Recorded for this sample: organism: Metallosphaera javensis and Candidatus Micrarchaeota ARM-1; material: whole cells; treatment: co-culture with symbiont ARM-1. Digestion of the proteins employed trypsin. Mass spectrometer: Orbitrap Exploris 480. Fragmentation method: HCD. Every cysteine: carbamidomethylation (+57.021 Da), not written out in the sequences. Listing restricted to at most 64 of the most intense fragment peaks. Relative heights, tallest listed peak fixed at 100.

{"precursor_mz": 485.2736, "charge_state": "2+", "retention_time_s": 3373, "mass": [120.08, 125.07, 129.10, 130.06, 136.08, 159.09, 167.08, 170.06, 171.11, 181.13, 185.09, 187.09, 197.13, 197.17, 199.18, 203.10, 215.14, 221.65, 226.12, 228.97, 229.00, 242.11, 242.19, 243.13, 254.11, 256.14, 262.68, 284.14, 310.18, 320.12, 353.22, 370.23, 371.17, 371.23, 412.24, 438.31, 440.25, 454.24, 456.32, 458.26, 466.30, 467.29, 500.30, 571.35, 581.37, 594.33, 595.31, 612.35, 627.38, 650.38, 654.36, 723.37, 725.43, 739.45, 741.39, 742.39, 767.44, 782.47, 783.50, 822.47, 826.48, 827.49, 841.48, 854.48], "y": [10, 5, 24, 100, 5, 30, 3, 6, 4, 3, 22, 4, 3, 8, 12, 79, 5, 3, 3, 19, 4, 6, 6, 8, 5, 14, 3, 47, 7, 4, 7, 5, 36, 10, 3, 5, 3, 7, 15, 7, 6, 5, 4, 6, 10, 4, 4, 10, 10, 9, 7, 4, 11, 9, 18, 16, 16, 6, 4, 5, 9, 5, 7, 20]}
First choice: KLEIPWSP [95%]
Chemical formula: C47H72N10O12; Precursor error: -0.5 ppm; Matched intensity: 35%; Bond coverage: 5 of 7; Order taken from the database: K1-L2, I4-P5
What each peak is: {"159.09": "imm. W", "185.09": "y2-H2O", "203.10": "y2", "242.19": "b2", "353.22": "b3-H2O", "371.17": "y3-H2O", "371.23": "b3", "466.30": "b4-H2O", "467.29": "b4-NH3", "581.37": "b5", "739.45": "a6", "767.44": "b6", "826.48": "a7", "854.48": "b7"}